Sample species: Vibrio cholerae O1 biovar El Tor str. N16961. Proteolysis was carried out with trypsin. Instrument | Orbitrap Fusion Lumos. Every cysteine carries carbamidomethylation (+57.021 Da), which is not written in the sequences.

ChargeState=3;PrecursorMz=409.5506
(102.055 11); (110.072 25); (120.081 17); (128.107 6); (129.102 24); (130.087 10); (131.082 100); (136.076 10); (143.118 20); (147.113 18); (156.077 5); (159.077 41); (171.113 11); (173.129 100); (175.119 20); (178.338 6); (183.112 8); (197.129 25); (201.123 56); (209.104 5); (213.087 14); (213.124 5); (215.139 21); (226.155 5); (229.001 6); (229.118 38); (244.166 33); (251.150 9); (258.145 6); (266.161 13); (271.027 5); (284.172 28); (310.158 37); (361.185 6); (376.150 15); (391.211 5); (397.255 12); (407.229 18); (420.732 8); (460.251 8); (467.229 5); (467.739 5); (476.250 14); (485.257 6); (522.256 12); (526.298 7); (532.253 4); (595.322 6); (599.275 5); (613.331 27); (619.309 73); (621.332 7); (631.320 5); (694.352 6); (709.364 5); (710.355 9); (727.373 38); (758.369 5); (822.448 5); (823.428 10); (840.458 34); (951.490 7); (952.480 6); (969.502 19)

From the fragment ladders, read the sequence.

Precursor neutral mass is 1225.630 Da (m/z 409.5506, charge state 3+).

y ladder from the C-terminus, baseline water + proton = 19.018:
y1 147.113: +128.095 = K
y2 284.172: +137.059 = H
y3 397.255: +113.083 = L/I
y4 526.298: +129.043 = E
y5 613.331: +87.033 = S
y6 727.373: +114.042 = N
y7 840.458: +113.085 = L/I
y8 969.502: +129.044 = E
Step from the final y ion to the whole peptide (MH+): 257.14 = a gap that could be A + W, or E + K, or R + T

The b ions, taken from the N-terminus, build up from a proton (1.007):
b2 159.077: +158.070 = a gap that could be A + S, or G + T
b3 258.145: +99.068 = V

These singly charged ions give only part of the sequence: [gap 158.070]VELNSELHK. I and L are not distinguished.

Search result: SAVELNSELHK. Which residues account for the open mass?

158.070 = SA (calculated 158.069)
Total: 1225.630 Da calculated, 1225.630 Da from the precursor.

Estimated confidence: 0.99
Peak assignments:
E immonium 102.055
H immonium 110.072
y1-H2O 129.102
y1-NH3 130.087
a2 131.082
y1 147.113
b2 159.077
b3 258.145
y2-H2O 266.161
y2 284.172
y3 397.255
y7++ 420.732
y8-H2O++ 476.250
y8++ 485.257
y4 526.298
b10-NH3++ 532.253
y5-H2O 595.322
y5 613.331
y6-H2O 709.364
y6 727.373
y7-H2O 822.448
y7-NH3 823.428
y7 840.458
y8-H2O 951.490
y8-NH3 952.480
y8 969.502